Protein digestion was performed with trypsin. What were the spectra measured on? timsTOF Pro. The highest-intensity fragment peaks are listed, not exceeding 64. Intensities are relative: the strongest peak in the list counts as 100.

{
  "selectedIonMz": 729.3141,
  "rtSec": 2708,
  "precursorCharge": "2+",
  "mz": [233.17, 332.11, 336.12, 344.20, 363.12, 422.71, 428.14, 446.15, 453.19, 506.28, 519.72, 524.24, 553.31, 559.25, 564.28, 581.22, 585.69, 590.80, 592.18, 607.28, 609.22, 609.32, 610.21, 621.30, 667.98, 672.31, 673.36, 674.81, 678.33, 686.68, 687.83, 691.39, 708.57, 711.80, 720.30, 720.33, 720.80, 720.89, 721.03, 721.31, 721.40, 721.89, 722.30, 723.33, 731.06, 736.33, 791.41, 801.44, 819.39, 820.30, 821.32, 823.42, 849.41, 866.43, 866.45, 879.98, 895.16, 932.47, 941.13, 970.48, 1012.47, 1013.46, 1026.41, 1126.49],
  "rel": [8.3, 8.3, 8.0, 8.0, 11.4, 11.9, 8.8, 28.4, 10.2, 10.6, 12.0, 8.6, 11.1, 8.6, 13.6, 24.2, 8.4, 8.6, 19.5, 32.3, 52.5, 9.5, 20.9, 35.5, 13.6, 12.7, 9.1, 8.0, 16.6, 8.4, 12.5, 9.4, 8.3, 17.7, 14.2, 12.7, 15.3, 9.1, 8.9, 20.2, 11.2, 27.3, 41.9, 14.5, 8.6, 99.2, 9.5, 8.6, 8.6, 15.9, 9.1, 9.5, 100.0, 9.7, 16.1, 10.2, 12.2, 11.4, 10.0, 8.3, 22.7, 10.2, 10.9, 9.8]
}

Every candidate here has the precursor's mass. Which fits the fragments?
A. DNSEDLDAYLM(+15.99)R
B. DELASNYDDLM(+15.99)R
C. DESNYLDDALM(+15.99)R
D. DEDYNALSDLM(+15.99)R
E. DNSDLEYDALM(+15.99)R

DESNYLDDALM(+15.99)R, choice C.

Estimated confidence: high, 99%
Fragment ions:
332.11: b3+
428.14: b4-H2O+
446.15: b4+
506.28: y4+
592.18: b5-NH3+
607.28: y10++
609.22: b5+
621.30: y5+
720.80: parent-NH3++
722.30: b6+
736.33: y6+
820.30: b7-NH3+
849.41: y7+
1012.47: y8+